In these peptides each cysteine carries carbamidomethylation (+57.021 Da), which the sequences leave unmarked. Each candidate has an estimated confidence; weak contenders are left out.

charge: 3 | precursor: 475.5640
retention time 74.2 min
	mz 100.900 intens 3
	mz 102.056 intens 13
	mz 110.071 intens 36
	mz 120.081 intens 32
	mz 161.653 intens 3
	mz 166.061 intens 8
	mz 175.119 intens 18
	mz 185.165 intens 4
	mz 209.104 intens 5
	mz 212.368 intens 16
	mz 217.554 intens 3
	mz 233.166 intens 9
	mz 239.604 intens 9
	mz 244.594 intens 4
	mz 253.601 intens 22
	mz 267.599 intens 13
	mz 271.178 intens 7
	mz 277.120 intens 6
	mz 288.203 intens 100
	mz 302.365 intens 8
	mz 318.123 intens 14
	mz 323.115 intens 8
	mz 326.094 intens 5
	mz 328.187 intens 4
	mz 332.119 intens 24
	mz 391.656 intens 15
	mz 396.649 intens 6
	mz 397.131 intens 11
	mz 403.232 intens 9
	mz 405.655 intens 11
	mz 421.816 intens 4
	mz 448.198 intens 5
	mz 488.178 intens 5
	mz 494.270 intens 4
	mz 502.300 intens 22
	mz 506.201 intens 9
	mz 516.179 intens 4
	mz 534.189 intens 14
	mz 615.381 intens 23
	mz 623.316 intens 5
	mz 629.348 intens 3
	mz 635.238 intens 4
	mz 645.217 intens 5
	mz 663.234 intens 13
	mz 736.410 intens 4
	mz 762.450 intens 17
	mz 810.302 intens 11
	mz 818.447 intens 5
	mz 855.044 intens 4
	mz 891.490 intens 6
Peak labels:
y1	175.119
y2	288.203
y3	403.232
y4	502.300
y5	615.381
y6	762.450
y7	891.490
b1	166.061
b2	326.094
b3	397.131
b4	534.189
b4^2	267.599
b5	663.234
b5^2	332.119
b6	810.302
b6^2	405.655
y2-NH3	271.178
b4-H2O	516.179
b5-H2O	645.217
b5-H2O^2	323.115
b6-H2O^2	396.649
a5	635.238
int AH	209.104
int EF	277.120
int IVD	328.187
immonium E	102.056
immonium H	110.071
immonium F	120.081
ID: [+27.9949]-HCAHEFIVDLR
Confidence: 90%
Calculated monoisotopic mass: 1423.6667 Da; Precursor mass error: +2.5 ppm; Explained intensity: 73%; Bonds covered: 10 of 10; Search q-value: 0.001; Taxon: Saccharomyces cerevisiae; Measured neutral mass: 1423.670 Da

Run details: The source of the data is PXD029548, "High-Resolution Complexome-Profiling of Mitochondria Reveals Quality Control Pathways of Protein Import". Biological source: Saccharomyces cerevisiae. Digestion was done with trypsin. Note that the instrument was Orbitrap Exploris 480.